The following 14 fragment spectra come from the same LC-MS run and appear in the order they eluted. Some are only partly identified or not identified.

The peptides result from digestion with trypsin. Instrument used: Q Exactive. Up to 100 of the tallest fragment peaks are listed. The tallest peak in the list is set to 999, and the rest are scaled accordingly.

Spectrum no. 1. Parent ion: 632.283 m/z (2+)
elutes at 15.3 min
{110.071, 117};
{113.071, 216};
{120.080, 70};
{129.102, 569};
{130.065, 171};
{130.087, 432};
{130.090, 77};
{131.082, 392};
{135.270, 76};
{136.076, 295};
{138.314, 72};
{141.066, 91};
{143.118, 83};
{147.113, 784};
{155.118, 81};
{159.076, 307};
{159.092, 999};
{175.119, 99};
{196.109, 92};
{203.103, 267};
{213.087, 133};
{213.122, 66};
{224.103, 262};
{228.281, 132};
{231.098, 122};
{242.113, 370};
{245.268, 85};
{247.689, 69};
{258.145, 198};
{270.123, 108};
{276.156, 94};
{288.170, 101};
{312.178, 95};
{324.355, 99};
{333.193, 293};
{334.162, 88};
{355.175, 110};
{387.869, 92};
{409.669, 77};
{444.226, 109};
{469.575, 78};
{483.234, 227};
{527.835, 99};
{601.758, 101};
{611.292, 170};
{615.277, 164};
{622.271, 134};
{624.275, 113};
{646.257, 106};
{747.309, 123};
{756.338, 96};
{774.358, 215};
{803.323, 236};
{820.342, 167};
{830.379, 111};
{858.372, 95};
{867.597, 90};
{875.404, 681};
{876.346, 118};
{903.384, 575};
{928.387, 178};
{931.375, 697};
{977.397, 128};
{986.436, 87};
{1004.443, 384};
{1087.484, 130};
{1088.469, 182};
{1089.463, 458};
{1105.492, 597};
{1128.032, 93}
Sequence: no confident match

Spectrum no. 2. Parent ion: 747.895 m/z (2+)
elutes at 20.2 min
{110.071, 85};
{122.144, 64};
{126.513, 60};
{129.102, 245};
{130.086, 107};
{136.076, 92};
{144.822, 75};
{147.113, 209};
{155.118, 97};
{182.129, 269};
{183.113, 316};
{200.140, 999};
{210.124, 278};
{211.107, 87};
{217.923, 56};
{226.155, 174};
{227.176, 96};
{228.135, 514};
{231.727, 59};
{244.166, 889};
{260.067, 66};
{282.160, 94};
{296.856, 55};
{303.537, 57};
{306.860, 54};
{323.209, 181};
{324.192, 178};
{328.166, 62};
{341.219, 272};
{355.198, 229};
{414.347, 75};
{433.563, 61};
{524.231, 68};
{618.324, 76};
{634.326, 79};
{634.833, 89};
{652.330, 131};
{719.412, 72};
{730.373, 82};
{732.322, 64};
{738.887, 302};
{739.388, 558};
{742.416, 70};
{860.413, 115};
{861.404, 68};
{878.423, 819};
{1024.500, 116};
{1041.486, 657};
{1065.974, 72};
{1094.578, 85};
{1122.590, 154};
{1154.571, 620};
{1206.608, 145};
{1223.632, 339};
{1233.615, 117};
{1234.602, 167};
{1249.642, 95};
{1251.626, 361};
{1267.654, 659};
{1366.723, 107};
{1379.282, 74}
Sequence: QVLLYPEKEEPK, carrying a sodium ion in place of a proton (+21.982 Da) at an undetermined site (highly likely)
Interpreted peaks:
  129.102 y1-H2O
  130.086 y1-NH3
  136.076 Y immonium
  147.113 y1
  200.140 a2
  210.124 b2-H2O
  211.107 b2-NH3
  226.155 y2-H2O
  227.176 int(LL)
  228.135 b2
  244.166 y2
  323.209 b3-H2O
  324.192 b3-NH3
  341.219 b3
  355.198 y3-H2O
  524.231 y4
  634.326 y10^2+
  634.833 y10^2+ 13C
  652.330 y5
  732.322 int(PEKE[Cation:Na]EP)
  738.887 precursor-H2O^2+
  739.388 precursor-NH3^2+
  860.413 y7-H2O
  861.404 y7-NH3
  878.423 y7
  1041.486 y8
  1122.590 b9
  1154.571 y9
  1223.632 a10
  1233.615 b10-H2O
  1234.602 b10-NH3
  1249.642 y10-H2O
  1251.626 b10
  1267.654 y10
  1366.723 y11

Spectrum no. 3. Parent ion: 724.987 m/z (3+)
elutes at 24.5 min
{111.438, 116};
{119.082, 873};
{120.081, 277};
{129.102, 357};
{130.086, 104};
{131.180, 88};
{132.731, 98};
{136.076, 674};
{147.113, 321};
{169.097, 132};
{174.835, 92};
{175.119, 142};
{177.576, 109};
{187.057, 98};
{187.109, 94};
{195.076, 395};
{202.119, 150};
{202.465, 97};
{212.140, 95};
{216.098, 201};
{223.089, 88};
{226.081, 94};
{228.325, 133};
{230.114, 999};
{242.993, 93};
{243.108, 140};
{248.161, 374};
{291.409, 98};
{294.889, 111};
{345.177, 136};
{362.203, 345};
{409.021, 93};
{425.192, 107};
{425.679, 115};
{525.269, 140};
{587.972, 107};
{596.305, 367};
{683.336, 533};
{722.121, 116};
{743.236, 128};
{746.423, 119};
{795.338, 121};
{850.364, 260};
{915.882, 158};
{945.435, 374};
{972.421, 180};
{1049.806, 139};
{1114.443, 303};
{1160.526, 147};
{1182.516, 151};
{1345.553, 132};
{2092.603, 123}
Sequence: TQLNQNEYSQDFSAYNTK + a sodium ion in place of a proton (+21.982 Da) (site open) (highly likely)
Interpreted peaks:
  120.081 F immonium
  129.102 y1-H2O
  130.086 y1-NH3
  136.076 Y immonium
  147.113 y1
  202.119 a2
  216.098 int(SQ)
  230.114 b2
  243.108 int(NQ)
  248.161 y2
  345.177 y3-NH3
  362.203 y3
  525.269 y4
  596.305 y5
  683.336 y6
  850.364 b7
  915.882 y15^2+
  945.435 y8
  972.421 y16^2+
  1160.526 y10

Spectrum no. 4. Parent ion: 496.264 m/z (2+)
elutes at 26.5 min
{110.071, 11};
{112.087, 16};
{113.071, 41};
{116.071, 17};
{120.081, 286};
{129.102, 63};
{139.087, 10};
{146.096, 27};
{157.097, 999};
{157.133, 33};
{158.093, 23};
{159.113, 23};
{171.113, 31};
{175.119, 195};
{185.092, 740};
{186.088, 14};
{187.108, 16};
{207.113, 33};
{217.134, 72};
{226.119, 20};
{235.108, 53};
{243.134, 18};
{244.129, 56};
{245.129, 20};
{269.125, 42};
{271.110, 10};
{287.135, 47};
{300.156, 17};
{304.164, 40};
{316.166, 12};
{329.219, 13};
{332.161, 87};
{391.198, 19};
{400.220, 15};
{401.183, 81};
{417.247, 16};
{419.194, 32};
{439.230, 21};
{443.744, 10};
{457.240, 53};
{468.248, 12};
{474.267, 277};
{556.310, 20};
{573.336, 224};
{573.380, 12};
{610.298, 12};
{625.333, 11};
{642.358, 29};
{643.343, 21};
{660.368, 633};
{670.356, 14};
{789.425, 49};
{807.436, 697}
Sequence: [Delta:H(2)C(2)]-SAFSVGLER (highly likely)
Explained intensity: 91% | Cleavages seen: 7 of 8
Interpreted peaks:
  112.087 R-NH3 immonium
  120.081 F immonium
  157.097 a2
  158.093 y1-NH3
  159.113 int(SV-CO)
  171.113 int(GL)
  175.119 y1
  185.092 b2
  187.108 int(SV)
  207.113 int(FS-CO)
  226.119 int(SVG-H2O)
  235.108 int(FS)
  243.134 int(LE)
  244.129 int(SVG)
  287.135 y2-NH3
  300.156 int(GLE)
  304.164 y2
  332.161 b3
  391.198 a4
  400.220 y3-NH3
  401.183 b4-H2O
  417.247 y3
  419.194 b4
  457.240 y4-NH3
  474.267 y4
  556.310 y5-NH3
  573.336 y5
  642.358 y6-H2O
  643.343 y6-NH3
  660.368 y6
  670.356 b7-H2O
  789.425 y7-H2O
  807.436 y7

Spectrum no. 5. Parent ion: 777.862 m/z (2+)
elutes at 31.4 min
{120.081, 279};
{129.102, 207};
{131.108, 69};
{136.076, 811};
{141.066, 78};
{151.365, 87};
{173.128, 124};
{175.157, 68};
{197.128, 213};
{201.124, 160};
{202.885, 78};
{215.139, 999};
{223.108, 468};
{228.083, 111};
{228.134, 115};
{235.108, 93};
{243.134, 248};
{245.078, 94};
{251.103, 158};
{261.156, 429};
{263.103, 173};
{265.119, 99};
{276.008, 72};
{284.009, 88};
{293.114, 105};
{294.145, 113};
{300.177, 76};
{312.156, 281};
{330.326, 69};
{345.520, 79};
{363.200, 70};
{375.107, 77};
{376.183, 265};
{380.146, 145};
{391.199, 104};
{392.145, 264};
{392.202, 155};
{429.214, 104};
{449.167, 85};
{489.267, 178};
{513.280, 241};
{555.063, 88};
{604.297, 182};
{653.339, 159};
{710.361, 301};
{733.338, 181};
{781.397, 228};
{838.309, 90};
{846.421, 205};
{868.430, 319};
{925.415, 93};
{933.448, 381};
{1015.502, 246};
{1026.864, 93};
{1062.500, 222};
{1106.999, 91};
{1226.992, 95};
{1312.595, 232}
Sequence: ELSYESLEDLN[Deamidated]NK (highly likely)
Explained intensity: 56% | Cleavages seen: 9 of 12
Interpreted peaks:
  129.102 y1-H2O
  136.076 Y immonium
  173.128 int(LS-CO)
  201.124 int(LS)
  215.139 a2
  223.108 int(SY-CO)
  243.134 b2
  245.078 int(ED)
  251.103 int(SY)
  261.156 y2
  265.119 int(YE-CO)
  293.114 int(YE)
  312.156 b3-H2O
  376.183 y3
  380.146 int(SYE)
  489.267 y4
  604.297 y5
  733.338 y6
  846.421 y7
  933.448 y8
  1062.500 y9
  1312.595 y11

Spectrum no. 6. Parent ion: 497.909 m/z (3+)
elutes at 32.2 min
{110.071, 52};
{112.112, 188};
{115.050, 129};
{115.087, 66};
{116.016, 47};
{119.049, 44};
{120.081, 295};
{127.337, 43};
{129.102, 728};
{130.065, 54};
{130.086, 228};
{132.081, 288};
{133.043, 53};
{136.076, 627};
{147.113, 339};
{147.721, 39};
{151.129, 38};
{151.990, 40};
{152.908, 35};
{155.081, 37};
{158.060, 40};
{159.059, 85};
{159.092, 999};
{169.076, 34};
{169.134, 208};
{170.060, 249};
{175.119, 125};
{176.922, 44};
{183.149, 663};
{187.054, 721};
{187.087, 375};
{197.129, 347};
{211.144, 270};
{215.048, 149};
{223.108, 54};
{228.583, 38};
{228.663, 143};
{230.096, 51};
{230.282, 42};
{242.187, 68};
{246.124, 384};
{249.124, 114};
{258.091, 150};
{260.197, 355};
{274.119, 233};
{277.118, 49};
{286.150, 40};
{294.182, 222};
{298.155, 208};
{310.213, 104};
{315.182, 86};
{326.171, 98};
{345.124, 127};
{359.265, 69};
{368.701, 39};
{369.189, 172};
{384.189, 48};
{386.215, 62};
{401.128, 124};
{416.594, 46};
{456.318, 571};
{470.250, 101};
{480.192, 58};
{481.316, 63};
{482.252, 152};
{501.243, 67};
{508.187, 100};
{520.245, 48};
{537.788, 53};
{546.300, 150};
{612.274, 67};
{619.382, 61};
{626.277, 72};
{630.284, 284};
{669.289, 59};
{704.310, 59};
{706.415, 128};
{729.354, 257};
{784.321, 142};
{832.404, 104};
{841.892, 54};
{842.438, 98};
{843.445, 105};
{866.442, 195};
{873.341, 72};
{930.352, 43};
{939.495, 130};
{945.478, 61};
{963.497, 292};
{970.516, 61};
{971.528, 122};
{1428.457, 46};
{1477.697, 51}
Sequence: C[Pyro-carbamidomethyl]AWKPC[Carbamidomethyl]SYPVIK (more likely than not)
Interpreted peaks:
  116.016 a1
  129.102 y1-H2O
  130.086 y1-NH3
  133.043 C(cam) immonium
  136.076 Y immonium
  147.113 y1
  159.092 W immonium
  187.054 a2
  215.048 b2
  228.663 y4^2+
  242.187 y2-H2O
  260.197 y2
  310.213 int(PVI)
  345.124 int(PC[Carbamidomethyl]S)
  359.265 y3
  401.128 b3
  456.318 y4
  482.252 y8^2+
  508.187 int(PC[Carbamidomethyl]SY)
  537.788 y9-NH3^2+
  546.300 y9^2+
  619.382 y5
  626.277 b5
  704.310 int(PC[Carbamidomethyl]SYPV)
  706.415 y6
  866.442 y7
  873.341 b7
  945.478 y8-H2O
  963.497 y8

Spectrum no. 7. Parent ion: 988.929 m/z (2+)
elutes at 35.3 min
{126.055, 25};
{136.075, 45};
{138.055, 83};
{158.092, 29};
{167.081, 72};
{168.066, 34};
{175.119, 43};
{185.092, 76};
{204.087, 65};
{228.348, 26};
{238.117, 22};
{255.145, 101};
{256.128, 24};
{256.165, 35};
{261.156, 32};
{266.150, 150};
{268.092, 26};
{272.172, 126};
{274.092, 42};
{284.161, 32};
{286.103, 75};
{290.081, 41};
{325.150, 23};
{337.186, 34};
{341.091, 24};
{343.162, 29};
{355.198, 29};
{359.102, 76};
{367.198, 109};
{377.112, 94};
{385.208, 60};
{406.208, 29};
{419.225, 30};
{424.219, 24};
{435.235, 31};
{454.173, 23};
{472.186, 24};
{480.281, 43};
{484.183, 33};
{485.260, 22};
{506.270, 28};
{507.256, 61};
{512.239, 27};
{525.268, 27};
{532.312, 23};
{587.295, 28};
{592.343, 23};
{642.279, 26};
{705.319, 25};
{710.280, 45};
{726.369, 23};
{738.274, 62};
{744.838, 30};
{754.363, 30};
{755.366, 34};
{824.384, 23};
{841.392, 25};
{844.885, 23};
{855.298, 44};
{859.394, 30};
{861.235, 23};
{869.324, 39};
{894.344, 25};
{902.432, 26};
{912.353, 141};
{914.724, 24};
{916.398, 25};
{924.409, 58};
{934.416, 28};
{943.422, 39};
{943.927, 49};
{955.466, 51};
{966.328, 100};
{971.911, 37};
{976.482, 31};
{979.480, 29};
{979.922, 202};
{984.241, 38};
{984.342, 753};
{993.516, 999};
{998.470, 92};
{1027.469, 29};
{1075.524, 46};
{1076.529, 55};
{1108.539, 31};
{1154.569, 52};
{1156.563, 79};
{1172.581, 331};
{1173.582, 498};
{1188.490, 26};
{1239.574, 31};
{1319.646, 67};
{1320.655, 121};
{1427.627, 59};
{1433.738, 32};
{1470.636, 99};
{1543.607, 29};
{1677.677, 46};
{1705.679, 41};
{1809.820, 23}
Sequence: EC[Carbamidomethyl]SIPEMDPYLNAYPR, carrying a sodium ion in place of a proton (+21.982 Da) at an undetermined site (highly likely)
Interpreted peaks:
  136.075 Y immonium
  158.092 y1-NH3
  175.119 y1
  255.145 y2-NH3
  272.172 y2
  290.081 b2
  359.102 b3-H2O
  377.112 b3
  435.235 y3
  472.186 b4-H2O
  506.270 y4
  710.280 a6
  738.274 b6
  924.409 y15^2+
  966.328 b8-H2O
  976.482 y8-NH3
  979.922 precursor-H2O^2+
  984.342 b8
  993.516 y8
  1108.539 y9
  1239.574 y10
  1470.636 y12-NH3
  1705.679 b14

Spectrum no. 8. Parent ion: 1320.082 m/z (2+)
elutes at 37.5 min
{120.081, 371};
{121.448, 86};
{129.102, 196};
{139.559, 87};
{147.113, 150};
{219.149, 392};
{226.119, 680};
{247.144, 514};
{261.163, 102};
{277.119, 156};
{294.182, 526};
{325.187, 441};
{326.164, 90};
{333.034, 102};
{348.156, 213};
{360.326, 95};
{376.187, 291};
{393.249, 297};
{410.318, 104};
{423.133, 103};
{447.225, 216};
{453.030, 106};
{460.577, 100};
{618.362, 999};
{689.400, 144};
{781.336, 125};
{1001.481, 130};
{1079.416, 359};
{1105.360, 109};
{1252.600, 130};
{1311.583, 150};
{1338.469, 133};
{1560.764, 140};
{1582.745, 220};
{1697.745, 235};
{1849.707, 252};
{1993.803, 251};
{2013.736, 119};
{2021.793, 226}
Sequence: VFEAMNSYDLGC[Carbamidomethyl]GPGGGDTAPQVFK + a sodium ion in place of a proton (+21.982 Da) (site open) (highly likely)
Interpreted peaks:
  120.081 F immonium
  129.102 y1-H2O
  147.113 y1
  219.149 a2
  226.119 int(PQ)
  247.144 b2
  277.119 int(FE)
  294.182 y2
  325.187 int(PQV)
  348.156 int(FEA)
  376.187 b3
  393.249 y3
  447.225 b4
  618.362 y5
  689.400 y6
  1252.600 y13
  1311.583 precursor-NH3^2+
  1582.745 y16
  1697.745 y17
  1849.707 b18
  1993.803 a20
  2021.793 b20

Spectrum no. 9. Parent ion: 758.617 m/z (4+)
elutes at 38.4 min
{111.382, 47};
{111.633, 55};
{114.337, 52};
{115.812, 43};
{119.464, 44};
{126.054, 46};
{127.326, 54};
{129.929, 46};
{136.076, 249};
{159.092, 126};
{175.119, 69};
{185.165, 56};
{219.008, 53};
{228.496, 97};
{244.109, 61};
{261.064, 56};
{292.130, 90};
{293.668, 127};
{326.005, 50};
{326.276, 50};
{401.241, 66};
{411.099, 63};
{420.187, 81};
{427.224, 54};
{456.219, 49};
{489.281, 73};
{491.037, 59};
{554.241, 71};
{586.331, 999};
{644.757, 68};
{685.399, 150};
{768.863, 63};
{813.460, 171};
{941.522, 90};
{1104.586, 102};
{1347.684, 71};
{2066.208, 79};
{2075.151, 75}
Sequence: VSITC[Carbamidomethyl]SGSSNNIGSYGVGWYQQVPGSGLR as its M+1 isotope (highly likely)
Explained intensity: 65% | Cleavages seen: 9 of 28
Interpreted peaks:
  136.076 Y immonium
  159.092 W immonium
  175.119 y1
  244.109 int(GW)
  292.130 int(YQ)
  293.668 y6^2+
  401.241 b4
  420.187 int(YQQ)
  489.281 y5
  586.331 y6
  685.399 y7
  813.460 y8
  941.522 y9
  1104.586 y10
  1347.684 y12

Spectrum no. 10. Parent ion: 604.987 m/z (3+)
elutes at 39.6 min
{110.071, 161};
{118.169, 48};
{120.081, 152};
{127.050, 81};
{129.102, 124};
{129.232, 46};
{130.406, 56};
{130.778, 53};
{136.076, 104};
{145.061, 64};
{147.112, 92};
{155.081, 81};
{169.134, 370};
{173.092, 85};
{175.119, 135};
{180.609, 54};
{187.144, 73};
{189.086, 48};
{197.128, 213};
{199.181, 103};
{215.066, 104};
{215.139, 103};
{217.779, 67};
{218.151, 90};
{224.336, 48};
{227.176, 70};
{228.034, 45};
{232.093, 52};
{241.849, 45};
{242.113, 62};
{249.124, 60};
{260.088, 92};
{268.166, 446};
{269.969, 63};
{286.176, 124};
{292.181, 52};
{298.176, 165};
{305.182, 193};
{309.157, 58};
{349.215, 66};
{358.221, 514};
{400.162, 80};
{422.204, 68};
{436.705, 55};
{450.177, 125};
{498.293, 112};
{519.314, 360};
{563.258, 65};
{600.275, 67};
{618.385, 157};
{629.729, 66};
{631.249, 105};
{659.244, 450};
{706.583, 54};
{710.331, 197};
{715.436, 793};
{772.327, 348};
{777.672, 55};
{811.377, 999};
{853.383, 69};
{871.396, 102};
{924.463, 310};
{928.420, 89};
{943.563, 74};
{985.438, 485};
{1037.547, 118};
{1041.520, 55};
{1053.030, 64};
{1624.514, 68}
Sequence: [Carbamidomethyl]-DSFDHLVGGIPVTLSAK (less likely); alternatively D[Carbamidomethyl]SFDHLVGGIPVTLSAK (less likely)
Same sequence; the site is what is uncertain.
Interpreted peaks (top candidate):
  110.071 H immonium
  120.081 F immonium
  129.102 y1-H2O
  145.061 a1
  147.112 y1
  169.134 int(PV-CO)
  187.144 int(TL-CO)
  197.128 int(PV)
  215.139 int(TL)
  218.151 y2
  232.093 a2
  260.088 b2
  268.166 int(GIP)
  298.176 int(PVT)
  305.182 y3
  349.215 y7-H2O^2+
  358.221 y7^2+
  400.162 int(FDH)
  498.293 int(PVTLS)
  519.314 y5
  618.385 y6
  631.249 a5
  659.244 b5
  715.436 y7
  772.327 b6
  853.383 b7-H2O
  871.396 b7
  928.420 b8
  985.438 b9

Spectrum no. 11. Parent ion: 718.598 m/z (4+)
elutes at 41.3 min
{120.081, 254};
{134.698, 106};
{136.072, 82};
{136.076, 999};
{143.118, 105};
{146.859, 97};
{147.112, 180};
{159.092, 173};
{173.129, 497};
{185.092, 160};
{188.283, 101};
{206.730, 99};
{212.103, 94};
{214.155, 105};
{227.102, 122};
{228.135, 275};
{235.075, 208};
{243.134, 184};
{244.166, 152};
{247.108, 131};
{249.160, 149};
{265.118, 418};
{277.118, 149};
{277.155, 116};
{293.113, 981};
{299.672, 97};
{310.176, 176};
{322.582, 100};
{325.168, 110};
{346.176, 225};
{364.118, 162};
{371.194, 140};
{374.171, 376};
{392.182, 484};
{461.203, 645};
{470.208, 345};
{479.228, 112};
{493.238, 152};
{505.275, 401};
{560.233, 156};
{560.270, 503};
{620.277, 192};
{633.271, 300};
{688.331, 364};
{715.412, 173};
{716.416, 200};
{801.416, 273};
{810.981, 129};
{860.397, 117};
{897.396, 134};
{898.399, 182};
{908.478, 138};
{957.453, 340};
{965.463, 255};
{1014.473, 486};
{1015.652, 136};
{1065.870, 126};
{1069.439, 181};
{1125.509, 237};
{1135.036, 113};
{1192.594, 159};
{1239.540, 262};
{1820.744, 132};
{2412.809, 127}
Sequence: SLGPHSC[Carbamidomethyl]SAN[Deamidated]GLGLYLVQGPNLYC[Carbamidomethyl]YK as its M+2 isotope (highly likely)
Explained intensity: 34% | Cleavages seen: 10 of 25
Interpreted peaks:
  136.076 Y immonium
  147.112 y1
  173.129 a2
  228.135 int(GLG)
  310.176 y2
  470.208 y3
  479.228 y7^2+
  620.277 b13^2+
  633.271 y4
  860.397 y6
  897.396 b9
  898.399 b9 13C
  957.453 y7
  1014.473 y8
  1069.439 b11
  1125.509 y9-NH3
  1239.540 b13

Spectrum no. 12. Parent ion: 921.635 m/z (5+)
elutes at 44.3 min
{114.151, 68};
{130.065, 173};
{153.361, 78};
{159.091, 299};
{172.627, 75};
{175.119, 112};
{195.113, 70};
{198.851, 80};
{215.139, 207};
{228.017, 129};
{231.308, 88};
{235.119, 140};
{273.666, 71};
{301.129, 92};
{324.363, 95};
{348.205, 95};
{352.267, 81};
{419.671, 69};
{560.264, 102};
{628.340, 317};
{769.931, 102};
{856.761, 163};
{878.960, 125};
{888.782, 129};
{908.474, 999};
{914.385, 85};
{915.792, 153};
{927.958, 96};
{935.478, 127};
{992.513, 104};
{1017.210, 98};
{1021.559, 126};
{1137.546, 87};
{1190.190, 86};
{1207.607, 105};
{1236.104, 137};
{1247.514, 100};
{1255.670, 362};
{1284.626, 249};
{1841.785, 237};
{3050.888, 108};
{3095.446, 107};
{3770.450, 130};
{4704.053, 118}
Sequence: LEGDSLIHC[Carbamidomethyl]EADNSWNPPPPTC[Carbamidomethyl]ELN[Deamidated]GC[Carbamidomethyl]LGLPHIPHALWER as its M+1 isotope (about even)
Interpreted peaks:
  159.091 W immonium
  175.119 y1
  195.113 int(PP)
  215.139 a2
  235.119 int(PH)
  301.129 int(WN)
  348.205 int(LPH)
  628.340 y10^2+
  769.931 y13^2+
  856.761 y22^3+
  908.474 y7
  992.513 y17^2+
  1021.559 y8
  1236.104 y21^2+
  1255.670 y10
  1284.626 y22^2+
  1841.785 b16

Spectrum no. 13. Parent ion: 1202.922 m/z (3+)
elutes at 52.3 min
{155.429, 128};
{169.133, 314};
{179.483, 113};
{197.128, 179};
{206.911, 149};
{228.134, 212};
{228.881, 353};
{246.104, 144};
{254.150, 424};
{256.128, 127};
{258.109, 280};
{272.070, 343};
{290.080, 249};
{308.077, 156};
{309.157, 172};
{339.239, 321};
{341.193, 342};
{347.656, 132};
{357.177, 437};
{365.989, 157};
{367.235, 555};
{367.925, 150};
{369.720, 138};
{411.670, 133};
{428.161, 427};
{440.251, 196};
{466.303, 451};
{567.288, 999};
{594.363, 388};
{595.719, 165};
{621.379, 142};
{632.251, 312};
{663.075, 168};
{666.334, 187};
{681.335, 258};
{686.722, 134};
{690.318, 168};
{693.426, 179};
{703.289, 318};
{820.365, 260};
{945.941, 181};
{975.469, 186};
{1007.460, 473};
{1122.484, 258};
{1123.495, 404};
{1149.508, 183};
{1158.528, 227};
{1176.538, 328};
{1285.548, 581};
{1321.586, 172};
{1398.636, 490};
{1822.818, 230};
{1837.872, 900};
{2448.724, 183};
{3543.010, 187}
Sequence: EC[Carbamidomethyl]VGFGAVQEVPVGLVQPASAILYDYYNPEH[Carbamidomethyl]K (about even)
Interpreted peaks:
  169.133 int(VP-CO)
  197.128 int(VP)
  228.134 int(VQ)
  254.150 int(PVG)
  256.128 int(PAS)
  258.109 int(QE)
  272.070 b2-H2O
  290.080 b2
  341.193 y2
  357.177 int(VQE)
  367.235 int(PVGL)
  428.161 b4-H2O
  440.251 int(PASAI)
  466.303 int(PVGLV)
  567.288 y4
  594.363 int(PVGLVQ)
  632.251 b6-H2O
  681.335 y5
  703.289 b7-H2O
  820.365 b8
  1007.460 y7
  1122.484 y8
  1158.528 b11-H2O
  1176.538 b11
  1285.548 y9
  1398.636 y10
  1837.872 y15

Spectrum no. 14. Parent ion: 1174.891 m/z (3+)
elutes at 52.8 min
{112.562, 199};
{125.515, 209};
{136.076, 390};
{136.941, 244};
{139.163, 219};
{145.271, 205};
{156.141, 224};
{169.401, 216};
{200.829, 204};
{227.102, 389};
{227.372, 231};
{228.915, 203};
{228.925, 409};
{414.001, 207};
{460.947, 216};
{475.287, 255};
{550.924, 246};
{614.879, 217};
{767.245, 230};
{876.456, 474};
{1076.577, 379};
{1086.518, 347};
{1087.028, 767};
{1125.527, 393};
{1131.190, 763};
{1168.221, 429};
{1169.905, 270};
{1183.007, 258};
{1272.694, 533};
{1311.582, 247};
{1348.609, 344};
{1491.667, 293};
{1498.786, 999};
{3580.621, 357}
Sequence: C[Carbamidomethyl]GDTSSSTVTLGC[Carbamidomethyl]LVSSYM[Oxidation]PEPVTVTWNSGALK as its M+2 isotope (about even)
Interpreted peaks:
  136.076 Y immonium
  475.287 y5
  876.456 y8
  1076.577 y10
  1168.221 precursor-H2O^3+
  1272.694 y12
  1498.786 y14